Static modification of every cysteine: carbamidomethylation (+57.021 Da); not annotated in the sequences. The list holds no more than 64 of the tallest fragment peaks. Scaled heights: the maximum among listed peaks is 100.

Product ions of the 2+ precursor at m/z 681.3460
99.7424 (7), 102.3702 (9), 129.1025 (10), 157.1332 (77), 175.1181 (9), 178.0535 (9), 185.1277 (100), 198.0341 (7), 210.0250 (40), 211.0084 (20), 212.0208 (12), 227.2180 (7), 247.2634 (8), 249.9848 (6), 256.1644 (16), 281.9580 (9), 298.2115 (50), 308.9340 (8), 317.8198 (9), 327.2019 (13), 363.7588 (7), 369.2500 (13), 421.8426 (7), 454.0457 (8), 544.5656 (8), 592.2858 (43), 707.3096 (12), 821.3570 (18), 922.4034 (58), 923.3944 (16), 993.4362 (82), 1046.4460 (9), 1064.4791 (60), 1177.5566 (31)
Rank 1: AILAATNDGCSLR
Conf.: 99%
Modifications: only the fixed ones | Formula: C55H96N18O20S | Calculated mass: 1360.6769 Da | Share of listed intensity explained: 71% | Residues whose order the peaks leave open: A1-I2, G9-L12
Fragment annotation:
| m/z | ion |
|---|---|
| 185.1277 | b2 |
| 993.4362 | y9 |
| 157.1332 | a2 |
| 1064.4791 | y10 |
| 922.4034 | y8 |
| 298.2115 | b3 |
| 592.2858 | y5 |
| 1177.5566 | y11 |
| 821.3570 | y7 |
| 256.1644 | internal-LAA |
| 369.2500 | b4 |
| 707.3096 | y6 |
| 175.1181 | y1 |

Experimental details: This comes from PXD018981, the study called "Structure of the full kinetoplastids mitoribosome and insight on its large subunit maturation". The study's record names Leishmania tarentolae and Trypanosoma cruzi cruzi. Digested with trypsin. Which instrument? Q Exactive.